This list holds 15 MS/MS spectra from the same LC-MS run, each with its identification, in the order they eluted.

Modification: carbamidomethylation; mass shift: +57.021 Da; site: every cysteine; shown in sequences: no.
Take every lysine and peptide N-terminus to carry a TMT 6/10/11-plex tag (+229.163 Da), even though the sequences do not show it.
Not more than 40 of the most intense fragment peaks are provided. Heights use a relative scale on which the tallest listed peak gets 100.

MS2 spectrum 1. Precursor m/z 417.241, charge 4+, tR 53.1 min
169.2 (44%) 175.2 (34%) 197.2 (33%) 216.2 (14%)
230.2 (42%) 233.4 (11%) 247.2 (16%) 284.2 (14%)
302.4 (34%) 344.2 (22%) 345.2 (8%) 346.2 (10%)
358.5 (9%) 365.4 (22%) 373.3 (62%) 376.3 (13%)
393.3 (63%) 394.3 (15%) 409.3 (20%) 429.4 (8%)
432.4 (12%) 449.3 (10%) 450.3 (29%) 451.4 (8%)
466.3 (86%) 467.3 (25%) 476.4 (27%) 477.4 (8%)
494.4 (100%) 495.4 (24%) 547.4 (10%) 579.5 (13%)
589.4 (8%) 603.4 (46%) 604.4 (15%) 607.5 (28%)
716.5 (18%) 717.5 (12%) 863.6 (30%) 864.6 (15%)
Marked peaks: y1 (175.2); b1++ (197.2); y5++ (302.4); a1 (365.4); b1 (393.3); b1 isotope (394.3); y3 (409.3); y7++ (432.4); y4-NH3 (449.3); y4 (466.3); y4 isotope (467.3); b2 (494.4); b2 isotope (495.4); a3 (579.5); b3-H2O (589.4); y5 (603.4); y5 isotope (604.4); b3 (607.5); y6 (716.5); y7 (863.6); y7 isotope (864.6)
Sequence: YTLPVFLHGPHR [0.99]
Mods: only the fixed ones | Explained intensity: 64% | Cleavages seen: 9 of 11 | Taxon: Homo sapiens | Order not shown by the fragments: P4-V5, P10-H11

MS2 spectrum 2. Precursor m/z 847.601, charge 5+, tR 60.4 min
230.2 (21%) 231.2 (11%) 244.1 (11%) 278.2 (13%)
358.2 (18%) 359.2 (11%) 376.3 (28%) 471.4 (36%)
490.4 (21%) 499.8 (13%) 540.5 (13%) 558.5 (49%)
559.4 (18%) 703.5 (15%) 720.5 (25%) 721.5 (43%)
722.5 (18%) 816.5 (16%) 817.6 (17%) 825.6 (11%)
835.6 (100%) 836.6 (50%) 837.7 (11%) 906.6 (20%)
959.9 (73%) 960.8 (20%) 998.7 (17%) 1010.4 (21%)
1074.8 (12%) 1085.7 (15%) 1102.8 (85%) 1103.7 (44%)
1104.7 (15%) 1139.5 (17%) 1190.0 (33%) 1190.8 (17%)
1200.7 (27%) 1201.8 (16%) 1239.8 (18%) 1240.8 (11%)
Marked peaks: b1 (358.2); y1 (376.3); b2 (471.4); y2 (490.4); b3-H2O (540.5); b3 (558.5); b3 isotope (559.4); b4-H2O or y4-NH3 (703.5); y4 (720.5); b4 (721.5); b4 isotope (722.5); b5-H2O or y5-H2O (817.6); y5 or b5 (835.6); y6 (906.6); y15++ (959.9); b6 (998.7); y16++ (1010.4); y17++ (1074.8); b7 (1085.7); y8 (1102.8); y8 isotope (1103.7); y18++ (1139.5); y19++ (1190.0); b8 (1200.7); b8 isotope (1201.8); y9 (1239.8); y9 isotope (1240.8)
Sequence: QISYNYSDLDQSNVTEETPEGEEHHPVADTENK [0.99]
Mods: only the fixed ones | Explained intensity: 79% | Cleavages seen: 18 of 32 | Taxon: Homo sapiens | Order not shown by the fragments: N5-Y6, L9-V14, P19-H24, P26-V27, A28-D29, T30-E31

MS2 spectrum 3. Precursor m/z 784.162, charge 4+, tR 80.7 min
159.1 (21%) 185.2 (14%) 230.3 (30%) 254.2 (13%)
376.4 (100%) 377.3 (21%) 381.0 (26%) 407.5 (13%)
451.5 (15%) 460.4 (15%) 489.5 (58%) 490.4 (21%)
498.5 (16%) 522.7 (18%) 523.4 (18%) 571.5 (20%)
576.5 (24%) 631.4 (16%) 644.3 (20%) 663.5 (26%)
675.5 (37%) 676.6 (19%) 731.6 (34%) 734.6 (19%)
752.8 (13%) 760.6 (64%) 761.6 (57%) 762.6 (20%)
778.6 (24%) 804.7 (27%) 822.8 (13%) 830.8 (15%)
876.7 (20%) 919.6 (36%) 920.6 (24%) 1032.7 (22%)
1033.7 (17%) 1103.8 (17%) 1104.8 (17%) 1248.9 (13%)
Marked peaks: y1 (376.4); y1 isotope (377.3); y5++ (381.0); b7++ (460.4); y2 (489.5); y2 isotope (490.4); y3 (576.5); y4 (663.5); y5 (760.6); b14++ (830.8); b7 (919.6); b7 isotope (920.6); b8 (1032.7); b8 isotope (1033.7); b9 (1103.8)
Sequence: SDITDTGLAQSNNLQVPSSSEPSSLK [0.90]
Mods: only the fixed ones | Explained intensity: 48% | Cleavages seen: 9 of 25 | Taxon: Homo sapiens | Order not shown by the fragments: S1-G7, Q10-L14, Q15-E21

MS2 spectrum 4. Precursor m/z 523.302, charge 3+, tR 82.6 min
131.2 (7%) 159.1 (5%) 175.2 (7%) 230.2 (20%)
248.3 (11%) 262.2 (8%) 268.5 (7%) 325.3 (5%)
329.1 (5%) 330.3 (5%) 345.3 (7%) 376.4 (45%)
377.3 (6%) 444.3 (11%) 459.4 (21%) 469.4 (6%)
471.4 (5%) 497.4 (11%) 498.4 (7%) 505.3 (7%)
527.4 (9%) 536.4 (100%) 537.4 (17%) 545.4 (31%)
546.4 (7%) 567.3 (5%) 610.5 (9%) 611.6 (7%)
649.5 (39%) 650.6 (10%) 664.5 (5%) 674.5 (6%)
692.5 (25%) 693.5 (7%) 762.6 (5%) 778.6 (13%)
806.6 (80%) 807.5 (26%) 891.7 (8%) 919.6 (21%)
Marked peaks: y3++ (325.3); b1 (345.3); y1 (376.4); y1 isotope (377.3); b2 (444.3); b3-H2O (527.4); y2 (536.4); y2 isotope (537.4); b3 (545.4); b3 isotope (546.4); y3 (649.5); y3 isotope (650.6); b4-H2O (674.5); b4 (692.5); b4 isotope (693.5); y4 (762.6); a5 (778.6); b5 (806.6); b5 isotope (807.5); b6 (919.6)
Sequence: DVTFNIICK [0.99]
Mods: only the fixed ones | Explained intensity: 74% | Cleavages seen: 8 of 8 | Taxon: Homo sapiens | Order not shown by the fragments: none

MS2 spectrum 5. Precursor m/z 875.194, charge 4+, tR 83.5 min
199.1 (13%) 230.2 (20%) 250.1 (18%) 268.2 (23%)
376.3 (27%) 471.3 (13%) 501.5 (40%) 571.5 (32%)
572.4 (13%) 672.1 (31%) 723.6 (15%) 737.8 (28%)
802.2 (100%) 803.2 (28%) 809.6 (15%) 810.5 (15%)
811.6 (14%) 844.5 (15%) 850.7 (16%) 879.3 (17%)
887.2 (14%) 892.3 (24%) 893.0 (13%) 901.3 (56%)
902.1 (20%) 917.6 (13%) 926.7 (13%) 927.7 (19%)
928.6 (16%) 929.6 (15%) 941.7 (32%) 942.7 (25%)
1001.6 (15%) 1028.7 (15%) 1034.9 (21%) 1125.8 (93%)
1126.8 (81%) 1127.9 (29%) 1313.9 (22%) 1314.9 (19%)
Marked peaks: b2 (501.5); y5 (571.5); y5 isotope (572.4); b11++ (672.1); b12++ (737.8); b13++ (802.2); y8 (844.5); b14++ (850.7); b15++ (901.3); y9 (941.7); b7 (1001.6); y10 (1028.7); y11 (1125.8); y11 isotope (1126.8); y13 (1313.9); y13 isotope (1314.9)
Sequence: RDPSSNDINGGMEPTPSTVSTPSPSADLLGLR [0.90]
Mods: only the fixed ones | Explained intensity: 58% | Cleavages seen: 13 of 31 | Taxon: Homo sapiens | Order not shown by the fragments: R1-D2, P3-D7, I8-G11, P16-V19, S20-T21, S25-D27, L28-R32

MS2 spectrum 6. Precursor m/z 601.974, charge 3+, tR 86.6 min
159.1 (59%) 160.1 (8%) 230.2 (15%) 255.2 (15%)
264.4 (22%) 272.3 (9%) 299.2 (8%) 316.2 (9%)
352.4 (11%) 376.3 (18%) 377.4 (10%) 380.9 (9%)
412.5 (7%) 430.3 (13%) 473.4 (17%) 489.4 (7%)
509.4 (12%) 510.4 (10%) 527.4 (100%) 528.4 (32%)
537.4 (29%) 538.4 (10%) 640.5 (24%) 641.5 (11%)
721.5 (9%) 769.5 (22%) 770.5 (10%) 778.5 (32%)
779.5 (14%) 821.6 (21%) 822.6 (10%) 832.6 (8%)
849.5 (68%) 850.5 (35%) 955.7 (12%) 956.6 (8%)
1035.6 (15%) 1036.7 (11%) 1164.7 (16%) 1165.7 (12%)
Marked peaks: imm. W (159.1); y2-NH3 (255.2); y5++ (264.4); y2 (272.3); y7-H2O++ (376.3); y4-H2O (412.5); y4 (430.3); y5 (527.4); y5 isotope (528.4); b2 (537.4); b2 isotope (538.4); y6 (640.5); y6 isotope (641.5); b4 (721.5); y7 (769.5); y7 isotope (770.5); b5 (778.5); b5 isotope (779.5); a6 (821.6); b6-NH3 (832.6); b6 (849.5); b6 isotope (850.5); y8 (955.7); y8 isotope (956.6); b7 (1035.6); b7 isotope (1036.7); b8 (1164.7); b8 isotope (1165.7)
Sequence: FCPSGAWELPGTPR [0.99]
Mods: only the fixed ones | Explained intensity: 84% | Cleavages seen: 9 of 13 | Taxon: Homo sapiens | Order not shown by the fragments: F1-C2, P3-S4, G11-T12, P13-R14

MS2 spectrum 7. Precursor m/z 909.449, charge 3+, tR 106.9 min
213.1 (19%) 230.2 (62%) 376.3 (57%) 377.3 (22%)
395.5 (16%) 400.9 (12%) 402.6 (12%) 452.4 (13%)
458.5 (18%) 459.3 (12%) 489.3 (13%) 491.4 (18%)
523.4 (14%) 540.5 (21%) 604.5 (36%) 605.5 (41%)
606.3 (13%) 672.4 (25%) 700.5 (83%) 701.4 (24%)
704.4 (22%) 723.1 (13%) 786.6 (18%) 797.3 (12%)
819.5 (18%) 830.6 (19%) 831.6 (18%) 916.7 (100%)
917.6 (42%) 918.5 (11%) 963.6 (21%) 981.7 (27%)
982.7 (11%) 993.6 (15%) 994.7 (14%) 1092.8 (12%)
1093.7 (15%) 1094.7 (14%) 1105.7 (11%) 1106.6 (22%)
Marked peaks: y1 (376.3); y2 (491.4); b2 (540.5); y3 (605.5); y3 isotope (606.3); a3 (672.4); b3 (700.5); b3 isotope (701.4); y4 (704.4); y5 (819.5); y6 (916.7); y6 isotope (917.6); b6-H2O (963.6); b6 (981.7); b6 isotope (982.7)
Sequence: FYCPPSLQMDDNLPDVNDK [0.99]
Mods: only the fixed ones | Explained intensity: 54% | Cleavages seen: 9 of 18 | Taxon: Homo sapiens | Order not shown by the fragments: F1-Y2, P4-S6, L7-L13

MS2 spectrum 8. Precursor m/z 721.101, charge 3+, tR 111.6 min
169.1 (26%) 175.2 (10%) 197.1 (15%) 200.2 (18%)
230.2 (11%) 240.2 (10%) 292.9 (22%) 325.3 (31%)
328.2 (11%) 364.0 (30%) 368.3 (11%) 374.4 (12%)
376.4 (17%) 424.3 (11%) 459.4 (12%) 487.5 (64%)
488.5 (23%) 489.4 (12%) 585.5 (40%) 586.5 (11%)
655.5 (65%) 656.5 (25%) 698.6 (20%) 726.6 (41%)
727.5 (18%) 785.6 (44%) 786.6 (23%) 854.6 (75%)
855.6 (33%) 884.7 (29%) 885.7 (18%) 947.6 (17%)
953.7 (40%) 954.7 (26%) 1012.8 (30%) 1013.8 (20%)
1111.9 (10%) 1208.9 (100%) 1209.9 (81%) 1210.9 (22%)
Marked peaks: y1 (175.2); b4++ (292.9); b6++ (364.0); b2 (374.4); a3 (459.4); b3 (487.5); y4 (488.5); y5 (585.5); y5 isotope (586.5); b5 (655.5); b5 isotope (656.5); y6 (698.6); b6 (726.6); b6 isotope (727.5); y7 (785.6); y7 isotope (786.6); b7 (854.6); b7 isotope (855.6); y8 (884.7); y8 isotope (885.7); b8 (953.7); b8 isotope (954.7); y9 (1012.8); y9 isotope (1013.8); y10 (1111.9); y11 (1208.9); y11 isotope (1209.9)
Sequence: GSIPAAQVPVQVSIPSLIR [0.99]
Mods: only the fixed ones | Explained intensity: 81% | Cleavages seen: 15 of 18 | Taxon: Homo sapiens | Order not shown by the fragments: G1-S2, S16-I18

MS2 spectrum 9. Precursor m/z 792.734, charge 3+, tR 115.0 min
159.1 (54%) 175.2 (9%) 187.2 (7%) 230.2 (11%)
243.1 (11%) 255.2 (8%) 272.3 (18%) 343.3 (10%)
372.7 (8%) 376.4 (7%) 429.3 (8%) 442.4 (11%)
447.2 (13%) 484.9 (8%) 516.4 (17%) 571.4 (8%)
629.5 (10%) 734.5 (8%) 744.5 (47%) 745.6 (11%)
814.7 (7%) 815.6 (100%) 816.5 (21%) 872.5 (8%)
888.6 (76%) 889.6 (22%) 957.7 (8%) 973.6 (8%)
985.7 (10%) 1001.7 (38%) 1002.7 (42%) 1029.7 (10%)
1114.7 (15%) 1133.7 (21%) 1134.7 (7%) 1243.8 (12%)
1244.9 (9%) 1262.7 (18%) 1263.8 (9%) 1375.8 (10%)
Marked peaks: imm. W (159.1); y1 (175.2); y2-NH3 (255.2); y2 (272.3); y3 (343.3); y4 (442.4); b3 (516.4); y5 (571.4); b4 (629.5); y6 (734.5); b5 (744.5); b5 isotope (745.6); b6 (815.6); b6 isotope (816.5); y8 (888.6); y8 isotope (889.6); a7 (973.6); b7 (1001.7); y9 (1002.7); y18-H2O++ (1029.7); b8 (1114.7); y10 (1133.7); y10 isotope (1134.7); b9 (1243.8); b9 isotope (1244.9); y11 (1262.7); y11 isotope (1263.8); y12 (1375.8)
Sequence: ASQLDAWLEMNPGYEVAPR [0.99]
Mods: only the fixed ones | Explained intensity: 85% | Cleavages seen: 15 of 18 | Taxon: Homo sapiens | Order not shown by the fragments: A1-Q3, P12-G13

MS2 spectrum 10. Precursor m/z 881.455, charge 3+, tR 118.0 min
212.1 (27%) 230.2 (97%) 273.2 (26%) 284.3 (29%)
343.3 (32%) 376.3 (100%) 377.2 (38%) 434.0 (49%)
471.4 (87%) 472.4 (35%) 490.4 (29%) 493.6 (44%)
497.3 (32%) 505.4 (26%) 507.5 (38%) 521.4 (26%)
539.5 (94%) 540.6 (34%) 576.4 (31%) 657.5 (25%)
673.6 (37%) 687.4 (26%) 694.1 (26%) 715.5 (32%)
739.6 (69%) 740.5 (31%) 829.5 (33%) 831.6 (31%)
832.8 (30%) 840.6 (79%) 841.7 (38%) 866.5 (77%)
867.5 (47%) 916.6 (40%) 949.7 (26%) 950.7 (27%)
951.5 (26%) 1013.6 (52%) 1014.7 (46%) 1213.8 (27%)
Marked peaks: b1 (343.3); y1 (376.3); b2 (490.4); y2-H2O (521.4); y2 (539.5); y2 isotope (540.6); y11++ (715.5); y4 (739.6); y4 isotope (740.5); y5 (840.6); y5 isotope (841.7); b5 (866.5); b5 isotope (867.5); y6-H2O (950.7); b6 (1013.6); b8 (1213.8)
Sequence: LM(ox)FNDFLSASSDTQTSLYK [0.99]
Mods: oxidation on M2 | Explained intensity: 47% | Cleavages seen: 9 of 18 | Taxon: Homo sapiens | Order not shown by the fragments: F3-D5, L7-S8, A9-Q14, S16-L17

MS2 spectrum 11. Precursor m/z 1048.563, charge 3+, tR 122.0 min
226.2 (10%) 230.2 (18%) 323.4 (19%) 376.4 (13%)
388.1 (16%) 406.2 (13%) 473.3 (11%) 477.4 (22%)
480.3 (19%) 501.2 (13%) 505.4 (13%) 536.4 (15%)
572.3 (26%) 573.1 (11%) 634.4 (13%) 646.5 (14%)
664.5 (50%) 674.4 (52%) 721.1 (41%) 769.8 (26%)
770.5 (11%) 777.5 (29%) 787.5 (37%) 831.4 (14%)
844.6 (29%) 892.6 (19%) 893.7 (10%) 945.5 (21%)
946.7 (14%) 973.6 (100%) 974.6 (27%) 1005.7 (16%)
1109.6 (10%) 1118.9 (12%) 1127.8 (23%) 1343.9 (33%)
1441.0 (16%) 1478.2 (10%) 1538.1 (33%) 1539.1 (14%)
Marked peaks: y1 (376.4); y2 (536.4); y3-H2O or a4 (646.5); y3 (664.5); b4 (674.4); y10++ (721.1); y11++ (769.8); y4 (777.5); b5 (787.5); b6 (844.6); y5 (892.6); y5 isotope (893.7); b7 (973.6); b7 isotope (974.6); y6 (1005.7); b9-H2O (1109.6); y7 (1118.9); b9 (1127.8); y9 (1343.9); y10 (1441.0); y11 (1538.1); y11 isotope (1539.1)
Sequence: SELDLGEPGPPGVEPPPQLLDIQCK [0.99]
Mods: only the fixed ones | Explained intensity: 69% | Cleavages seen: 15 of 24 | Taxon: Homo sapiens | Order not shown by the fragments: S1-D4, P8-G9, P10-E14, P17-Q18

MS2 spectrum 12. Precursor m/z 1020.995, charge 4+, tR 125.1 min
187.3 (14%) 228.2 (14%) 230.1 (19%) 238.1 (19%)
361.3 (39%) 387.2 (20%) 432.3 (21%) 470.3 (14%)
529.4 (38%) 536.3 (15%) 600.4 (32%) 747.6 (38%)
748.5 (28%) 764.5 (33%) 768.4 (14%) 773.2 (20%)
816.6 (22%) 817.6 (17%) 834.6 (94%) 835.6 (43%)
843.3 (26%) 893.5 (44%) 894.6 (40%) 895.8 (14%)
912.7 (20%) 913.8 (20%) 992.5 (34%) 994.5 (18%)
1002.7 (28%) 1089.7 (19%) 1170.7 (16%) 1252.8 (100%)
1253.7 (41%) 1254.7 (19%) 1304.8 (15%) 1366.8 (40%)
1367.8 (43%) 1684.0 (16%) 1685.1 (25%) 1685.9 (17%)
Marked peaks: y3 (361.3); b3 (529.4); b4 (600.4); b5 (747.6); y6 (764.5); b6-H2O (816.6); b6 (834.6); b6 isotope (835.6); y7 (893.5); y8 (992.5); b8 (1002.7); b9 (1089.7); b10-H2O (1170.7); y10 (1252.8); y10 isotope (1253.7); y11 (1366.8); y11 isotope (1367.8); y14 (1684.0)
Sequence: IADAFSPASVDNQLNAQLAAGNPGYNPYVECQDSVR [0.90]
Mods: only the fixed ones | Explained intensity: 63% | Cleavages seen: 13 of 35 | Taxon: Homo sapiens | Order not shown by the fragments: I1-D3, P7-A8, V10-N22, P23-Y25, P27-Y28, C31-D33, S34-R36

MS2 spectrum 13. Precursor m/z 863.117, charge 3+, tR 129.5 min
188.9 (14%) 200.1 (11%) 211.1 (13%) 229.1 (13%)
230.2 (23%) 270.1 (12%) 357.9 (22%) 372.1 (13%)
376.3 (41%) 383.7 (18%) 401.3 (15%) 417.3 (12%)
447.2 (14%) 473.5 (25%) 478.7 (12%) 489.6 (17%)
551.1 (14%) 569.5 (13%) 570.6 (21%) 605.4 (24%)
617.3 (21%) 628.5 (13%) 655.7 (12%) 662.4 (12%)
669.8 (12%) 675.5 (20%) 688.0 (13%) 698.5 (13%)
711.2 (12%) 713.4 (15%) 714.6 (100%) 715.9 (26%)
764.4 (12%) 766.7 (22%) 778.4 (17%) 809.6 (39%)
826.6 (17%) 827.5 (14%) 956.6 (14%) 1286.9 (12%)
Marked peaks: y1++ (188.9); y4++ (357.9); y1 (376.3); y2 (489.6); b3 (605.4); y3 (617.3); b4 (662.4); b10++ (688.0); y4 (714.6); b5 (809.6); b6 (956.6)
Sequence: DFLGFM(ox)DTDSALSEVPQLK [0.90]
Mods: oxidation on M6 | Explained intensity: 42% | Cleavages seen: 9 of 18 | Taxon: Homo sapiens | Order not shown by the fragments: D1-L3, D7-S10, A11-V15

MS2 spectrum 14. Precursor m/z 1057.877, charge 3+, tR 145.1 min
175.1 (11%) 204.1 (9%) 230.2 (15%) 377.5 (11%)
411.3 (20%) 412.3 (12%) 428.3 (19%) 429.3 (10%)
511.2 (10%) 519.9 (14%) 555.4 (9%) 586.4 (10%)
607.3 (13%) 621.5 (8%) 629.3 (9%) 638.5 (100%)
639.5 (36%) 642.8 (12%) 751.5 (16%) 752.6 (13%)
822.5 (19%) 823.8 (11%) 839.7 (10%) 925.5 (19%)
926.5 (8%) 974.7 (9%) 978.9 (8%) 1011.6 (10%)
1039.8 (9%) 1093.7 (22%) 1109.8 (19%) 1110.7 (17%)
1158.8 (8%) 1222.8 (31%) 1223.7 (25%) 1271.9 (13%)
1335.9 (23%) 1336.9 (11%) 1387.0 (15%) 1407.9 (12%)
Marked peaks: y1 (175.1); y4-NH3 (411.3); y4 (428.3); b7++ (519.9); b3 (607.3); y6-NH3 (621.5); y6 (638.5); y6 isotope (639.5); y7 (751.5); y8 (822.5); b6 (925.5); b6 isotope (926.5); y10 (978.9); y11 (1093.7); b8 (1109.8); b8 isotope (1110.7); y12 (1222.8); y12 isotope (1223.7); b10 (1335.9); b10 isotope (1336.9); y14 (1407.9)
Sequence: M(ox)TEFGNLALIDQDAGQEDGVAIPLPGVR [0.99]
Mods: oxidation on M1 | Explained intensity: 69% | Cleavages seen: 14 of 27 | Taxon: Homo sapiens | Order not shown by the fragments: M1-E3, F4-N6, D11-A14, G15-Q16, G19-V20, P23-L24, P25-V27

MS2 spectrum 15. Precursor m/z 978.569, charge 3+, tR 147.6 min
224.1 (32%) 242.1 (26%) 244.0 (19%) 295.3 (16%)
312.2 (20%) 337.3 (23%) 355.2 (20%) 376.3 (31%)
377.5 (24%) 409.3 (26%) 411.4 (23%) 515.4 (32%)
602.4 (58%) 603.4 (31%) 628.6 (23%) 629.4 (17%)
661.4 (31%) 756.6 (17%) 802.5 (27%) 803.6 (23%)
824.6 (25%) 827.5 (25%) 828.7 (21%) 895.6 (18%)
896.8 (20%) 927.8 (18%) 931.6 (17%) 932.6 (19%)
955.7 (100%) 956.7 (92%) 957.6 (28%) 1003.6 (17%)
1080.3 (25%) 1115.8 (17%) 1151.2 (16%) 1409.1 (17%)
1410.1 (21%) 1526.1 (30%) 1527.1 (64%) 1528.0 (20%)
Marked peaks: b3 (515.4); y6 (602.4); y6 isotope (603.4); b4 (628.6); b5 (756.6); y8 (802.5); b6 (827.5); a7 (927.8); y9 (931.6); b7 (955.7); y11 (1115.8); y15 (1526.1)
Sequence: LTALQAQPGSIVPTLVLAESLPGATTR [0.90]
Mods: only the fixed ones | Explained intensity: 35% | Cleavages seen: 10 of 26 | Taxon: Homo sapiens | Order not shown by the fragments: L1-A3, P8-V12, P13-V16, L17-A18, S20-L21, P22-R27

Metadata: Sample organism: Homo sapiens. The peptides come from proteins digested with trypsin. The instrument was Orbitrap Fusion, and the fragmentation method was HCD. Fragment m/z values are accurate only to about 0.5.